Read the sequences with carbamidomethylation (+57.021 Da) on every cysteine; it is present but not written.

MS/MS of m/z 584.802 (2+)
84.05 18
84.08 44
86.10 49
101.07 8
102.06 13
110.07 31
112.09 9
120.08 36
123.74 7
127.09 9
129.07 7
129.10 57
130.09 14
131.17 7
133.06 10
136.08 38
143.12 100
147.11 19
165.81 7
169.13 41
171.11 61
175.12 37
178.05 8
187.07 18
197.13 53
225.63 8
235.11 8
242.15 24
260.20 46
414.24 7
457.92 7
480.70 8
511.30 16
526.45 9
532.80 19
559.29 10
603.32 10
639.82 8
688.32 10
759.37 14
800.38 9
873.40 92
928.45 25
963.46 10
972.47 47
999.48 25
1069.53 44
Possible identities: {"VPVNAT(fo)PESAR": "leaning, 70%", "VPVNATPES(fo)AR": "doubtful, 15%"}
Positional isomers that this scan does not fully resolve.
Neutral mass: 1167.589 Da
Matched peaks (best match): [(84.05, "immonium E-H2O"), (102.06, "immonium E"), (112.09, "immonium R-NH3"), (169.13, "a(2)"), (175.12, "y(1)"), (197.13, "b(2)"), (559.29, "y(5)"), (688.32, "y(6)"), (759.37, "y(7)"), (873.40, "y(8)"), (972.47, "y(9)"), (1069.53, "y(10)")]

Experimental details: Species: Enterobacter cloacae. Experimental condition: strain: ATCC 23355; material: cell lysate; extract: streptavidin enrichment of click-labelled proteins. Cleavage enzyme: trypsin. Mass spectrometer used: Q Exactive Plus. Fragments with a clear isotope pattern were recalculated as singly charged ions.